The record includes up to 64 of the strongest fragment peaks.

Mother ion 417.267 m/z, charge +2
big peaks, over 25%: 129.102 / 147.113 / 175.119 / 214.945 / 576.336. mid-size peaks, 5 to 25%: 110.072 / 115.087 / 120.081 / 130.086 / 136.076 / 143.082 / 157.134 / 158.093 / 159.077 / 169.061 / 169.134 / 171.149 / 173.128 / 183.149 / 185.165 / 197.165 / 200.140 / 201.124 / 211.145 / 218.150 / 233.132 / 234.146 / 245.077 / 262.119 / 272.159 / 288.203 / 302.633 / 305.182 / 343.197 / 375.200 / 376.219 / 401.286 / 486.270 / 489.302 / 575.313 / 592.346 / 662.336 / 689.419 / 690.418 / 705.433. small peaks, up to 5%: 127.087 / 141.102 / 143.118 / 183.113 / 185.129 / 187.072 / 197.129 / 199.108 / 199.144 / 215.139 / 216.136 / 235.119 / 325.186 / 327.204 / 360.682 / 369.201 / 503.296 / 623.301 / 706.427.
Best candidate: KLFNLAK, 0.99
Mods: none
Elemental formula: C40H68N10O9
Theoretical neutral mass: 832.5171 Da
Bonds covered: 5 of 6
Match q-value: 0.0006
From protein: 40S ribosomal protein S6 (LOC100822365, I1H4V9)
Organism: Brachypodium distachyon
What each peak is:
- F immonium, 120.081
- y1-H2O, 129.102
- y1-NH3, 130.086
- y1, 147.113
- y2-H2O, 200.140
- y2-NH3, 201.124
- y2, 218.150
- b4-NH3, 486.270
- b4, 503.296
- y5-NH3, 575.313
- y5, 592.346
- y6, 705.433
Probably co-isolated: AAISIAASK (2+), giving b2 143.082, y2 234.146, y3 305.182, b4 343.197, y4 376.219, y5 489.302, y6 576.336, y7 689.419

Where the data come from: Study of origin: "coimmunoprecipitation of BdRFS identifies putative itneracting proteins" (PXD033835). organism=Brachypodium distachyon. The study looks for proteins that interact with the Brachypodium distachyon Regulator of Stress and Flowering protein (BdRFS) in healthy leaf tissue. An N-terminally His-SUMO-tagged BdRFS, truncated by its first 45 residues to make it soluble, was used as bait for co-immunoprecipitation, and the eluted proteins were identified by LC-MS/MS. Sample details: material: leaf; health: healthy; extract: co-immunoprecipitation eluate, in-gel trypsin digest. The proteins had been digested by trypsin. The mass spectrometer used was Q Exactive HF, with HCD as the fragmentation method.